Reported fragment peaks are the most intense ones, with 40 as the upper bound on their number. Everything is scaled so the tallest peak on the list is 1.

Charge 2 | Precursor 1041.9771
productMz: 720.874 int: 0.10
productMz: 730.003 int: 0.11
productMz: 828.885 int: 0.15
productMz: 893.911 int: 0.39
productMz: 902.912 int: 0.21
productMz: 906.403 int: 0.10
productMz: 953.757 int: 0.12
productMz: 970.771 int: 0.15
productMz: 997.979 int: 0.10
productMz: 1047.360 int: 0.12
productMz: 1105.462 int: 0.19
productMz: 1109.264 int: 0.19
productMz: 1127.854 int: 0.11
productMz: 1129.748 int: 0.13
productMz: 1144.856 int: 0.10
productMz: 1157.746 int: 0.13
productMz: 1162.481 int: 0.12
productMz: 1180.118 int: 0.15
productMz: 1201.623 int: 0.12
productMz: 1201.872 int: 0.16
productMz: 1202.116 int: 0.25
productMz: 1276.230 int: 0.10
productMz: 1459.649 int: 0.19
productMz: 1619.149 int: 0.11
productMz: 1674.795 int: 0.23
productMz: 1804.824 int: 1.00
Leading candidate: HESDGFGFDLGPSILTMPY [uncertain, 60%]
Explained peaks:
b10	1105.462
b11	1162.481
b14	1459.649
b17	1804.824
b17^2+	902.912
b17-H2O^2+	893.911

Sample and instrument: Origin (species): Staphylococcus aureus. Sample conditions: strain: USA300 JE2; material: cells; medium: tryptic soy agar with 100 mM MgCl2; time: 24 h growth; extract: streptavidin enrichment of probe-labelled proteins. Cleaved with trypsin. Note that the data were acquired on LTQ Orbitrap with CID fragmentation.